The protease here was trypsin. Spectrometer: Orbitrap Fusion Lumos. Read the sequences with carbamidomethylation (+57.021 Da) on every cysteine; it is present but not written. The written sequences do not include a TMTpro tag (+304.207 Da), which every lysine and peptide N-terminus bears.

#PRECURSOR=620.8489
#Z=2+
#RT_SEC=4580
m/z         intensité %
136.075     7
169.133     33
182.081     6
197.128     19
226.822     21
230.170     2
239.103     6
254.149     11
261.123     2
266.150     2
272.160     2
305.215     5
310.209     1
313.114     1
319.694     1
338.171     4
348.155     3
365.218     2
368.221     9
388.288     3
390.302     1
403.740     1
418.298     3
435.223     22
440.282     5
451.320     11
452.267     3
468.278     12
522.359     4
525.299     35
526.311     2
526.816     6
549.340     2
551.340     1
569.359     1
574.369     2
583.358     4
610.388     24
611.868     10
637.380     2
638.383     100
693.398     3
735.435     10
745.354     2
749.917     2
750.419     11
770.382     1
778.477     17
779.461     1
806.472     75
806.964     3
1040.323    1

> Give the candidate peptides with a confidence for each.
YGLPAPVGY 99%

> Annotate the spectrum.
182.081 y1+; 239.103 y2+; 338.171 y3+; 435.223 y4+; 468.278 b1+; 525.299 b2+; 638.383 b3+; 735.435 b4+; 806.472 b5+; 440.282 a1+; 610.388 a3+; 778.477 a5+; 169.133 internal-PV-CO; 197.128 internal-PV; 254.149 internal-PVG; 266.150 internal-PAP; 365.218 internal-PAPV; 136.075 Imm-Y; 305.215 whole tag

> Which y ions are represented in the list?
y1, y2, y3 and y4.